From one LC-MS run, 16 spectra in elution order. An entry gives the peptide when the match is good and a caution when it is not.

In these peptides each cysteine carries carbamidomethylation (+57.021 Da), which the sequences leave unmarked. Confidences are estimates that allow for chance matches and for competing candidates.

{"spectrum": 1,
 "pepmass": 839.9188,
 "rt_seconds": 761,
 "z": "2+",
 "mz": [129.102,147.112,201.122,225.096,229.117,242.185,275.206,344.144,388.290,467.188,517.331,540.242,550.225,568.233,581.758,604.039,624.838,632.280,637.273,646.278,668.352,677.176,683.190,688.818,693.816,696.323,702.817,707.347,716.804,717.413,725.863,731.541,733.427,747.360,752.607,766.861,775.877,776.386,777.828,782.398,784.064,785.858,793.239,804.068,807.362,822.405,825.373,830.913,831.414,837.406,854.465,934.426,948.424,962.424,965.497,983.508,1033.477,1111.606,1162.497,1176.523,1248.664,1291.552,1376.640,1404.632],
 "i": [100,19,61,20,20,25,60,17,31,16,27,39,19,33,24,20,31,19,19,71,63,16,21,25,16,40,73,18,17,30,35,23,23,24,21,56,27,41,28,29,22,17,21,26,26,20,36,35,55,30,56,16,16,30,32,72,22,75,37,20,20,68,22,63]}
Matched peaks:
147.112	y(1)
275.206	y(2)
388.290	y(3)
517.331	y(4)
717.413	y(6)
854.465	y(7)
983.508	y(8)
1111.606	y(9)
1248.664	y(10)
624.838	y(10)(2+)
668.352	y(11)(2+)
725.863	y(12)(2+)
782.398	y(13)(2+)
229.117	b(2)
344.144	b(3)
568.233	b(5)
696.323	b(6)
825.373	b(7)
962.424	b(8)
1033.477	b(9)
1162.497	b(10)
581.758	b(10)(2+)
1291.552	b(11)
646.278	b(11)(2+)
1404.632	b(12)
702.817	b(12)(2+)
766.861	b(13)(2+)
129.102	y(1)-H2O
965.497	y(8)-H2O
550.225	b(5)-H2O
807.362	b(7)-H2O
637.273	b(11)-H2O(2+)
693.816	b(12)-H2O(2+)
201.122	a(2)
540.242	a(5)
1376.640	a(12)
830.913	precursor-H2O(2+)
831.414	precursor-NH3(2+)
225.096	int. SH
242.185	int. LK
467.188	int. EHAE
Candidate: DIDSHKEHAEELKK (0.90)
Modifications: none; Precursor error: -5.5 ppm; Backbone bonds with an ion: 13 of 13; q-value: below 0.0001

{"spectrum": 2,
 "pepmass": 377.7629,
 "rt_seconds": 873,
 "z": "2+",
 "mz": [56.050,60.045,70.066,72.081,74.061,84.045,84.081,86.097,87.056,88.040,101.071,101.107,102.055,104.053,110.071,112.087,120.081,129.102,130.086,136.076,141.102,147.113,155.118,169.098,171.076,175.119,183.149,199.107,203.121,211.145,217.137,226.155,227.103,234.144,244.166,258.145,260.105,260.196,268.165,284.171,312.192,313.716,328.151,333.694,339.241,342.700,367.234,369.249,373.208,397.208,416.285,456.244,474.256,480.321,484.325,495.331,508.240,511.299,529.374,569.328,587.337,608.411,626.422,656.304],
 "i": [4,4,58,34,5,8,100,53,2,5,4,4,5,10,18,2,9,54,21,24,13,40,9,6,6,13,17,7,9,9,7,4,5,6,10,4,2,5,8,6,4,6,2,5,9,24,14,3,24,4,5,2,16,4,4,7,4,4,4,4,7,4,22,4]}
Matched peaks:
147.113	y(1)
260.196	y(2)
416.285	y(4)
529.374	y(5)
626.422	y(6)
313.716	y(6)(2+)
226.155	b(2)
339.241	b(3)
495.331	b(5)
608.411	b(6)
129.102	y(1)-H2O
130.086	y(1)-NH3
101.107	a(1)
369.249	precursor-NH3(2+)
268.165	int. PLG
367.234	int. PLGV
480.321	int. PLGVI
70.066	imm P
72.081	imm V
84.081	imm K-NH3
86.097	imm L/I
Candidate: KPLGVIK (0.98)
Modifications: none; Precursor error: -0.0 ppm; Backbone bonds with an ion: 5 of 6; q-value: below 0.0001; From protein: SLC37A1_2 (MEDL_52844, A0A8S3UAH7)

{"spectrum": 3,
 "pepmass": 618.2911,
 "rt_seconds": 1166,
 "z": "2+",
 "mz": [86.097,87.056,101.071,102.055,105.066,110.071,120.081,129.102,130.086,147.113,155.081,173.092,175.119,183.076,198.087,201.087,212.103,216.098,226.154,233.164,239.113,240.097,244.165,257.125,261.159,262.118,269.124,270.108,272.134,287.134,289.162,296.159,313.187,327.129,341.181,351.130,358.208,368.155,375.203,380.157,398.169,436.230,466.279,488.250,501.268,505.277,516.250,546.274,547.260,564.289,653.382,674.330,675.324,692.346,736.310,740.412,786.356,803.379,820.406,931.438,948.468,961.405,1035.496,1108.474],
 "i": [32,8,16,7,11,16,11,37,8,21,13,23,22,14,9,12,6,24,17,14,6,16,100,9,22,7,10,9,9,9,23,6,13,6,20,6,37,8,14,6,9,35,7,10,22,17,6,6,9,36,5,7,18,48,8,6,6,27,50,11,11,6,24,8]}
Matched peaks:
175.119	y(1)
289.162	y(2)
436.230	y(3)
564.289	y(4)
692.346	y(5)
820.406	y(6)
948.468	y(7)
1035.496	y(8)
201.087	b(2)
272.134	y(2)-NH3
546.274	y(4)-H2O
547.260	y(4)-NH3
675.324	y(5)-NH3
803.379	y(6)-NH3
931.438	y(7)-NH3
183.076	b(2)-H2O
270.108	b(3)-H2O
398.169	b(4)-H2O
102.055	a(1)
173.092	a(2)
269.124	int. ASQ-H2O
287.134	int. ASQ
87.056	imm N
101.071	imm Q
120.081	imm F
Candidate: EASQQQQFNR (0.99)
Modifications: none; Precursor error: -1.1 ppm; Backbone bonds with an ion: 8 of 9; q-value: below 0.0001; From protein: SPTA (MEDL_68691, A0A8S3VPY6)

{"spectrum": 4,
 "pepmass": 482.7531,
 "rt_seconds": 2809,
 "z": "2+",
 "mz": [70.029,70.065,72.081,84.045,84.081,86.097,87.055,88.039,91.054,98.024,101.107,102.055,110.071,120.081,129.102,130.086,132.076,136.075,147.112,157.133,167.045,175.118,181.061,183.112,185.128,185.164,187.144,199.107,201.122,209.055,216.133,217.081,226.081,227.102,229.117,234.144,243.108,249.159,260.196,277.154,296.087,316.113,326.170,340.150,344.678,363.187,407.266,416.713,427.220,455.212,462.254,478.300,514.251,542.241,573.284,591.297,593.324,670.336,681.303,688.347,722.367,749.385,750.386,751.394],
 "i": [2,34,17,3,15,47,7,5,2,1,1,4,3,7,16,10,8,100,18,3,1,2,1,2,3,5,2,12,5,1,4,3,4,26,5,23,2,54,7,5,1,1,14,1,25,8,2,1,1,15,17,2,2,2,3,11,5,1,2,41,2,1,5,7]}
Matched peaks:
147.112	y(1)
234.144	y(2)
363.187	y(3)
462.254	y(4)
591.297	y(5)
688.347	y(6)
344.678	y(6)(2+)
277.154	b(2)
129.102	y(1)-H2O
130.086	y(1)-NH3
216.133	y(2)-H2O
573.284	y(5)-H2O
670.336	y(6)-H2O
249.159	a(2)
199.107	int. PE-CO
201.122	int. EV-CO
217.081	int. ES
227.102	int. PE
229.117	int. EV
326.170	int. PEV
455.212	int. PEVE
542.241	int. PEVES
70.065	imm P
72.081	imm V
84.045	imm E-H2O
84.081	imm K-NH3
86.097	imm L/I
101.107	imm K
102.055	imm E
136.075	imm Y
Candidate: YLPEVESK (0.99)
Modifications: none; Precursor error: +0.3 ppm; Backbone bonds with an ion: 6 of 7; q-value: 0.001

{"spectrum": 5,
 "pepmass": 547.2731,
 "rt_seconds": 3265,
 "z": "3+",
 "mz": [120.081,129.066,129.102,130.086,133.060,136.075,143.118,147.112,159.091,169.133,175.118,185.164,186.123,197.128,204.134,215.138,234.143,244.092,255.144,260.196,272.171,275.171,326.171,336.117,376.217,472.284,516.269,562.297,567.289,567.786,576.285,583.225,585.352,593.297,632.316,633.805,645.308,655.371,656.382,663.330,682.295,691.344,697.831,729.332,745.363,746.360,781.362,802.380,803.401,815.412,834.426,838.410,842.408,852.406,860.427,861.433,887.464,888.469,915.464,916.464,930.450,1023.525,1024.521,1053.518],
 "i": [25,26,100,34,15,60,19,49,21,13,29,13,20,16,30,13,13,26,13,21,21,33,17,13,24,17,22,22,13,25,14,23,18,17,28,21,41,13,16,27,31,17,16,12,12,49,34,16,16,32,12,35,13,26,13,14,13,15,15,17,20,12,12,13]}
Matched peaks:
175.118	y(1)
272.171	y(2)
472.284	y(4)
632.316	y(5)
746.360	y(6)
583.225	b(5)
682.295	b(6)
781.362	b(7)
255.144	y(2)-NH3
729.332	y(6)-NH3
842.408	y(7)-NH3
Candidate: MANHEVVINCSIPR (0.99)
Modifications: only the fixed ones; Precursor error: +0.3 ppm; Backbone bonds with an ion: 8 of 13; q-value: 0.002

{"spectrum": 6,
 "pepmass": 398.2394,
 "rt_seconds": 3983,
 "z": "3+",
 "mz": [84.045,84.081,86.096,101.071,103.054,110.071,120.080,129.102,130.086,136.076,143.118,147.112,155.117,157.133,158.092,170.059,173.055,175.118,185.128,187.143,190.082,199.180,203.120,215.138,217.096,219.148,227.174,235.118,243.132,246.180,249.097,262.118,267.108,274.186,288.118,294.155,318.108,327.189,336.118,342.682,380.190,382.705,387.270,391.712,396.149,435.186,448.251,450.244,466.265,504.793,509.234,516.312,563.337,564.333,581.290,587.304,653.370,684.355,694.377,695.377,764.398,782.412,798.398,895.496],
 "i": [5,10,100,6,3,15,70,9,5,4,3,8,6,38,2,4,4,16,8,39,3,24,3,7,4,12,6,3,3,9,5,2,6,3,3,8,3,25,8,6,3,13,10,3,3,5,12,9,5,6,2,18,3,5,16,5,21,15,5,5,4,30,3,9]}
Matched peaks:
175.118	y(1)
274.186	y(2)
387.270	y(3)
516.312	y(4)
653.370	y(5)
327.189	y(5)(2+)
782.412	y(6)
391.712	y(6)(2+)
895.496	y(7)
448.251	y(7)(2+)
504.793	y(8)(2+)
185.128	b(2)
158.092	y(1)-NH3
764.398	y(6)-H2O
382.705	y(6)-H2O(2+)
157.133	a(2)
199.180	int. LI-CO
215.138	int. IE-CO
227.174	int. LI
243.132	int. IE
249.097	int. EH-H2O
267.108	int. EH
380.190	int. IEH
396.149	int. EHE
509.234	int. IEHE
84.045	imm E-H2O
86.096	imm L/I
110.071	imm H
Candidate: ALIIEHELVR (0.99)
Modifications: none; Precursor error: -1.0 ppm; Backbone bonds with an ion: 8 of 9; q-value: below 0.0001; From protein: TROVE2 (MEDL_36844, A0A8S3SZ51)

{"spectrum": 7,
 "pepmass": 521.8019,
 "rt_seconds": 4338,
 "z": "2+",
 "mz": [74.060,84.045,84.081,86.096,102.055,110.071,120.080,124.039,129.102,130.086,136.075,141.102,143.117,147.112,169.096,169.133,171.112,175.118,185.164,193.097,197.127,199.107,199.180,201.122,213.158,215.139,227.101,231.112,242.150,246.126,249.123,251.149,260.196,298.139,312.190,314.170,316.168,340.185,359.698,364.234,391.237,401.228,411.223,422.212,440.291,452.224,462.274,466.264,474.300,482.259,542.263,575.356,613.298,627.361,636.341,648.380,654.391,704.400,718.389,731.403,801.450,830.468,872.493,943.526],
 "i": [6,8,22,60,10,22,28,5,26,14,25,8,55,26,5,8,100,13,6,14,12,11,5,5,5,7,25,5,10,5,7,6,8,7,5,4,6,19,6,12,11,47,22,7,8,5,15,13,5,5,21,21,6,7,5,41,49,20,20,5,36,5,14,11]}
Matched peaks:
147.112	y(1)
260.196	y(2)
391.237	y(3)
462.274	y(4)
575.356	y(5)
704.400	y(6)
801.450	y(7)
401.228	y(7)(2+)
872.493	y(8)
943.526	y(9)
171.112	b(2)
242.150	b(3)
129.102	y(1)-H2O
130.086	y(1)-NH3
143.117	a(2)
141.102	int. AP-CO
169.096	int. AP
199.107	int. PE-CO
227.101	int. PE
298.139	int. APE
314.170	int. EIA
316.168	int. IAM
340.185	int. PEI
411.223	int. APEI
542.263	int. PEIAM
84.045	imm E-H2O
84.081	imm K-NH3
86.096	imm L/I
102.055	imm E
Candidate: VAAPEIAMIK (0.99)
Modifications: none; Precursor error: -0.0 ppm; Backbone bonds with an ion: 9 of 9; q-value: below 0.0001

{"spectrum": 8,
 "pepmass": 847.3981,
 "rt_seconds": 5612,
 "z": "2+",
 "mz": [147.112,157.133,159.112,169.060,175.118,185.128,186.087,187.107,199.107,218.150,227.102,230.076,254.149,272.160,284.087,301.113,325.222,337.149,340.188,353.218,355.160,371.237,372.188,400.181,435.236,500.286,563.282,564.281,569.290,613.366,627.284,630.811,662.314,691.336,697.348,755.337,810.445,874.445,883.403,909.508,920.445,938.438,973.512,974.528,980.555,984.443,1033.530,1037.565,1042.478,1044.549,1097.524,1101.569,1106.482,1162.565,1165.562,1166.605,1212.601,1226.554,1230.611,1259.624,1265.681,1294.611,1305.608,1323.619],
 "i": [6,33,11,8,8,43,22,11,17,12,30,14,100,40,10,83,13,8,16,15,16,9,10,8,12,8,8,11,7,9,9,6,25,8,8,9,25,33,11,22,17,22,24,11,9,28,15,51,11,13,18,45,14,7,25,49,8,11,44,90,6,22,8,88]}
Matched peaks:
175.118	y(1)
435.236	y(3)
564.281	y(4)
938.438	y(7)
1165.562	y(10)
1294.611	y(11)
697.348	y(12)(2+)
186.087	b(2)
301.113	b(3)
400.181	b(4)
371.237	y(3)-CH4SO
613.366	y(5)-CH4SO
874.445	y(7)-CH4SO
973.512	y(8)-CH4SO
1044.549	y(9)-CH4SO
1101.569	y(10)-CH4SO
1230.611	y(11)-CH4SO
169.060	b(2)-NH3
284.087	b(3)-NH3
372.188	a(4)
Candidate: ANDVEGAVNM[+15.9949]LELM[+15.9949]R (0.99)
Modifications: oxidation on M10 and oxidation on M14; Precursor error: +0.3 ppm; Backbone bonds with an ion: 8 of 14; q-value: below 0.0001

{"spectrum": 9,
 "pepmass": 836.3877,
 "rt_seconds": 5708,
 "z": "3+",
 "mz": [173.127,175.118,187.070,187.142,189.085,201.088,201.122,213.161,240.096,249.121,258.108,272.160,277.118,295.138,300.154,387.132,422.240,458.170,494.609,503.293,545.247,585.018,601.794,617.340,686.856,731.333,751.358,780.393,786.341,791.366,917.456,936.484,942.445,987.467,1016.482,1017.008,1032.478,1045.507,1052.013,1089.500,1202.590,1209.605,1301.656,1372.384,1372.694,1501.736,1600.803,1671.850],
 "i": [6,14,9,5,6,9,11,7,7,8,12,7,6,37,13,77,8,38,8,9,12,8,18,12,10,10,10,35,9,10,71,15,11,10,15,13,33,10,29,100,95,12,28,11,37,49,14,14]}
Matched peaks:
175.118	y(1)
503.293	y(4)
617.340	y(5)
780.393	y(6)
917.456	y(7)
1032.478	y(8)
1089.500	y(9)
545.247	y(9)(2+)
1202.590	y(10)
601.794	y(10)(2+)
1301.656	y(11)
1372.694	y(12)
686.856	y(12)(2+)
1501.736	y(13)
1600.803	y(14)
1671.850	y(15)
936.484	y(17)(2+)
1016.482	y(18)(2+)
1052.013	y(19)(2+)
187.070	b(2)
258.108	b(3)
240.096	b(3)-H2O
387.132	b(4)-H2O
458.170	b(5)-H2O
173.127	int. TV-CO
201.088	int. EA
201.122	int. TV
213.161	int. VI
272.160	int. TVA
300.154	int. AVE
Candidate: EGAM[+15.9949]ACTVAVEAVIGDHYNSQIR (0.90)
Modifications: oxidation on M4; Precursor error: -6.7 ppm; Backbone bonds with an ion: 18 of 22; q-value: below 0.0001; From protein: 5-demethoxyubiquinone hydroxylase, mitochondrial (MEDL_43055, A0A8S3T9P7)

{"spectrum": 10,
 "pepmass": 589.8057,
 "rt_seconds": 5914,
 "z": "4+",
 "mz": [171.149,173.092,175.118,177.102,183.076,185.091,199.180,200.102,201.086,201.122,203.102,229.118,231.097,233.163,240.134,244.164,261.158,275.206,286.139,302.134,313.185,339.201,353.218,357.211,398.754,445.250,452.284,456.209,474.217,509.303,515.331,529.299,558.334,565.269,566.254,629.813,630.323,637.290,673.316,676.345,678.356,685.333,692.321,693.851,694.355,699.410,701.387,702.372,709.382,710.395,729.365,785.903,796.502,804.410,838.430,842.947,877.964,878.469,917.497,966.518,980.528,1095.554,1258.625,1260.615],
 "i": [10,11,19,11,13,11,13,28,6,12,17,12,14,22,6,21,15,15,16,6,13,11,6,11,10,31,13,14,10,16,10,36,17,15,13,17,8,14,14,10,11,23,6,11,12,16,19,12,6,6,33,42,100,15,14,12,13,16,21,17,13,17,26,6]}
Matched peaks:
275.206	y(2)
509.303	y(4)
709.382	y(6)
838.430	y(7)
966.518	y(8)
1095.554	y(9)
1258.625	y(10)
629.813	y(10)(2+)
693.851	y(11)(2+)
729.365	y(12)(2+)
785.903	y(13)(2+)
877.964	y(15)(2+)
173.092	b(2)
474.217	b(5)
673.316	b(7)
685.333	y(11)-NH3(2+)
456.209	b(5)-H2O
302.134	int. TEA
313.185	int. QAI
694.355	y(11)(2+)+i
878.469	y(15)(2+)+i
Candidate: ATTEAQAIIAQYEKEAEAYKK (0.99)
Modifications: none; Precursor error: -0.9 ppm; Backbone bonds with an ion: 14 of 20; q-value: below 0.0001; From protein: Band 7 domain-containing protein (MEDL_3242, A0A8S3PZF0)

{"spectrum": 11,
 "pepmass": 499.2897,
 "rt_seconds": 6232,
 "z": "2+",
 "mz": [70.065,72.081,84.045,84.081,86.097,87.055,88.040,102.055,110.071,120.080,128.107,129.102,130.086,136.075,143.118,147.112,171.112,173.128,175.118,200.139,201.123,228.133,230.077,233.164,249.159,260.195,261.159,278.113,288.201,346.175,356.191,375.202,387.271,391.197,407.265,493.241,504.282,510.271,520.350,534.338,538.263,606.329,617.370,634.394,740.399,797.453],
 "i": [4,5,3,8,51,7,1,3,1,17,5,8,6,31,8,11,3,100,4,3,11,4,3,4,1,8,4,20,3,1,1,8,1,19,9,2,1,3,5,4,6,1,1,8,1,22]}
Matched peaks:
147.112	y(1)
260.195	y(2)
407.265	y(3)
520.350	y(4)
634.394	y(5)
797.453	y(6)
201.123	b(2)
129.102	y(1)-H2O
130.086	y(1)-NH3
617.370	y(5)-NH3
346.175	b(3)-H2O
173.128	a(2)
200.139	int. NL-CO
228.133	int. NL
233.164	int. LF-CO
261.159	int. LF
278.113	int. YN
375.202	int. NLF
391.197	int. LYN
504.282	int. LYNL
538.263	int. YNLF
84.081	imm K-NH3
86.097	imm L/I
87.055	imm N
120.080	imm F
136.075	imm Y
Candidate: SLYNLFIK (0.99)
Modifications: none; Precursor error: +0.4 ppm; Backbone bonds with an ion: 6 of 7; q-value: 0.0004; From protein: Succinate--CoA ligase [GDP-forming] subunit beta, mitochondrial (MEDL_56265, A0A8S3UPA7)

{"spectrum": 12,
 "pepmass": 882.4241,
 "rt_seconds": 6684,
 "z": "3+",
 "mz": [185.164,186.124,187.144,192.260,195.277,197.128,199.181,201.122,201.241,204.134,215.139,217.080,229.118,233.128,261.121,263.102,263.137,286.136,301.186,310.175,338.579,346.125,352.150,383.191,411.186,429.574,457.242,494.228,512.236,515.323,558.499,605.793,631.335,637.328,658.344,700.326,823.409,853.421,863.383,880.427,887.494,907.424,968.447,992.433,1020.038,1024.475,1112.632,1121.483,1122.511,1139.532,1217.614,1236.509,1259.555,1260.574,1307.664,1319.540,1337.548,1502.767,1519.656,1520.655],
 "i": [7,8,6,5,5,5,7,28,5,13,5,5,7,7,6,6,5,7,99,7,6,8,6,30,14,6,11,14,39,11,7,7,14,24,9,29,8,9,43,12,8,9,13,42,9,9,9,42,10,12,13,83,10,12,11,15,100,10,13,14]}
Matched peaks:
204.134	y(2)
301.186	y(3)
631.335	y(7)
907.424	y(9)
1122.511	y(11)
637.328	b(5)
823.409	b(6)
1024.475	b(8)
1139.532	b(9)
186.124	y(2)-H2O
261.121	b(4)-NH3(2+)
1121.483	b(9)-H2O
Candidate: FKFDVWSNDVTLANTM[+15.9949]ESSGVPGK (0.90)
Modifications: oxidation on M16; Precursor error: +1.0 ppm; Backbone bonds with an ion: 9 of 23; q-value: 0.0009; From protein: Adenylate cyclase type 9 (MEDL_18127, A0A8S3RER8)

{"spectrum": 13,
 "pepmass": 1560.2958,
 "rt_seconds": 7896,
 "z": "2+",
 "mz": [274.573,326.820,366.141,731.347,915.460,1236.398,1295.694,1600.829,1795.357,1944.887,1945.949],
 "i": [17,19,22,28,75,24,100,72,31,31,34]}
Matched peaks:
731.347	y(6)
915.460	y(8)
1295.694	y(12)
1600.829	y(15)
Candidate: YLLSNGASQGLATQDGFTPLAVALQQGNER (0.60); or something unlisted (0.40)

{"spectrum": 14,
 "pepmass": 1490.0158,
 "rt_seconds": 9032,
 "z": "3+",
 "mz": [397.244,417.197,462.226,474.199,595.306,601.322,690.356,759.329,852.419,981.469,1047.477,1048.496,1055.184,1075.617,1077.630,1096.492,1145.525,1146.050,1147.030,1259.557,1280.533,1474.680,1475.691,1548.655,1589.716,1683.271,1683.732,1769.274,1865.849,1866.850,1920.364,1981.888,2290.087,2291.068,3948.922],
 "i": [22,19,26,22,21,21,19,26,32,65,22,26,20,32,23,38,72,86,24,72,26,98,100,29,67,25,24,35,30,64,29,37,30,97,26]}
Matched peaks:
462.226	y(4)
852.419	y(7)
981.469	y(8)
1096.492	y(9)
1259.557	y(10)
1474.680	y(12)
1589.716	y(13)
1865.849	y(15)
1047.477	y(17)(2+)
2290.087	y(19)
1145.525	y(19)(2+)
397.244	b(4)-H2O
417.197	int. TTVD
474.199	int. PGFGD
1475.691	y(12)+i
1866.850	y(15)+i
Candidate: LTTVDTPGFGDAVDNSNCWQPVIDYIDSKYDEYLNAESR (0.90)
Modifications: only the fixed ones; Precursor error: +2.9 ppm; Backbone bonds with an ion: 10 of 38; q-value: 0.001; From protein: SEPT7 (MEDL_45425, A0A8S3TVI5)

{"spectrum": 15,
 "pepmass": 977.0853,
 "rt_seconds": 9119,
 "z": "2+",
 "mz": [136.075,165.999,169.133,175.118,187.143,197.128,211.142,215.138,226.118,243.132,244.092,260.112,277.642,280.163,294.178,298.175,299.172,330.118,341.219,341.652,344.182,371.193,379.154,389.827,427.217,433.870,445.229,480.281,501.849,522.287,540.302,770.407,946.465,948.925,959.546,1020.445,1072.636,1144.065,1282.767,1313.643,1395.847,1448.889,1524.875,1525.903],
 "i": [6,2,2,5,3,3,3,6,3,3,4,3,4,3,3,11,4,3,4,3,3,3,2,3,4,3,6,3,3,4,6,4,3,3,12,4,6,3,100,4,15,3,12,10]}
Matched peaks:
175.118	y(1)
959.546	y(8)
480.281	y(8)(2+)
1072.636	y(9)
1282.767	y(11)
1395.847	y(12)
1524.875	y(13)
215.138	b(2)
197.128	b(2)-H2O
298.175	b(3)-H2O
540.302	b(5)-H2O
187.143	a(2)
211.142	int. LP
243.132	int. LE
344.182	int. TLE
371.193	int. IQE
445.229	int. TTLE
Candidate: ITTLELPLIQEITTVLR (0.90)
Modifications: none; Precursor error: +0.1 ppm; Backbone bonds with an ion: 7 of 16; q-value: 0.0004; From protein: DOCK1 (MEDL_5182, A0A8S3Q4U3)

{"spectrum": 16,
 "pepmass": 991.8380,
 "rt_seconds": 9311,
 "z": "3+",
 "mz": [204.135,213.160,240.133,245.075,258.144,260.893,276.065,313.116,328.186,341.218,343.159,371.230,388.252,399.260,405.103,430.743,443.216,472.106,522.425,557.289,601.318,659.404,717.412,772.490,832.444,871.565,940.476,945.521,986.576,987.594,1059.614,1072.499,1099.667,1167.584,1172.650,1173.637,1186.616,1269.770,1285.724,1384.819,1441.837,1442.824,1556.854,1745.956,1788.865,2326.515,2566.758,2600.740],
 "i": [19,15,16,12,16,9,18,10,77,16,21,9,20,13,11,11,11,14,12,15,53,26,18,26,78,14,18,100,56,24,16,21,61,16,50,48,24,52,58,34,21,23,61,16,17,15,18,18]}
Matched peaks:
717.412	y(6)
832.444	y(7)
945.521	y(8)
1172.650	y(10)
1285.724	y(11)
1384.819	y(12)
258.144	b(2)
371.230	b(3)
601.318	b(5)
1072.499	b(9)
240.133	b(2)-H2O
940.476	b(8)-NH3
1167.584	b(10)-H2O
341.218	int. INL
343.159	int. LND
Candidate: EKIETELNDICDEVINLLDTNLIEK (0.90)
Modifications: only the fixed ones; Precursor error: +0.7 ppm; Backbone bonds with an ion: 10 of 24; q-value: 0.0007; From protein: YWHAB_Q_Z (MEDL_42396, A0A8S3TET0)

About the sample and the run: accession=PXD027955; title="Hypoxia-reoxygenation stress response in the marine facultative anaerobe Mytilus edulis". Species of origin: Mytilus edulis. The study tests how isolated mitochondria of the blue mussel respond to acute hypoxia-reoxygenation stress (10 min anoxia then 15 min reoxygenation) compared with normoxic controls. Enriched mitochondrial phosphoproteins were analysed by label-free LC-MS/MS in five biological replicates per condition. Sample details: material: digestive gland mitochondria; extract: phosphoprotein enrichment; treatment: normoxic control. Digest: trypsin. The mass spectrometer used for acquisition was Q Exactive.